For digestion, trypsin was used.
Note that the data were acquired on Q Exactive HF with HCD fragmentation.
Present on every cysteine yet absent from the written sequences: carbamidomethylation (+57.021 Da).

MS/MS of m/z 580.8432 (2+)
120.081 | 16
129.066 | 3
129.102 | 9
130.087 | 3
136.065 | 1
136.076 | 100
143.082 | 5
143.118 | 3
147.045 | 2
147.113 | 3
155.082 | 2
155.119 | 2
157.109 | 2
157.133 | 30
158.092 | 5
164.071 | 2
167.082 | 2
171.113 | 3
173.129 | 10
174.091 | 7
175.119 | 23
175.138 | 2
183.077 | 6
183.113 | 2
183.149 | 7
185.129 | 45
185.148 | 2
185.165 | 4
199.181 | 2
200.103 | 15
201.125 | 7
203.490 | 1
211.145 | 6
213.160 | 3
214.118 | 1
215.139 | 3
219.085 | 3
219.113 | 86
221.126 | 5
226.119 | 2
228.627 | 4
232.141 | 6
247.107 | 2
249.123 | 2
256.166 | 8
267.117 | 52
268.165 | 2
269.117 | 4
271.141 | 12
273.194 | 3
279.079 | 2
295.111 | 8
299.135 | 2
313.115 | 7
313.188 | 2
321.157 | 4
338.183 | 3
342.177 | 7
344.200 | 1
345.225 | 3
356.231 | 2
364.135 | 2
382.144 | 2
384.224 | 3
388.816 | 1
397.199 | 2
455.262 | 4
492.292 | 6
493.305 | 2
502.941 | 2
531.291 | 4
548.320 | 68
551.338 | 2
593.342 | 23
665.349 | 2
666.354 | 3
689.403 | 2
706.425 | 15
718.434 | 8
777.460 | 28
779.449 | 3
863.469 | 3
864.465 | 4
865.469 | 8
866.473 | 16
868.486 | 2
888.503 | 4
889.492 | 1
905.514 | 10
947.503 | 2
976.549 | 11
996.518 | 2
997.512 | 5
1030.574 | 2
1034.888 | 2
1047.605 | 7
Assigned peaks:
| m/z | ion |
|---|---|
| 175.12 | y(1) |
| 232.14 | y(2) |
| 345.23 | y(3) |
| 492.29 | y(4) |
| 593.34 | y(5) |
| 706.43 | y(6) |
| 777.46 | y(7) |
| 905.51 | y(8) |
| 976.55 | y(9) |
| 1047.61 | y(10) |
| 185.13 | b(2) |
| 256.17 | b(3) |
| 384.22 | b(4) |
| 455.26 | b(5) |
| 157.11 | y(1)-H2O |
| 158.09 | y(1)-NH3 |
| 689.40 | y(6)-NH3 |
| 888.50 | y(8)-NH3 |
| 1030.57 | y(10)-NH3 |
| 157.13 | a(2) |
| 356.23 | a(4) |
| 271.14 | internal-AAQ |
| 313.19 | internal-QAI |
| 342.18 | internal-AAQA |
| 120.08 | Imm-F |
Putative peptide: IAAQAITFIGR 99%
Chemical formula: C53H89N15O14; Calculated mass: 1159.6713 Da; Error: +0.4 ppm; Intensity explained: 33%; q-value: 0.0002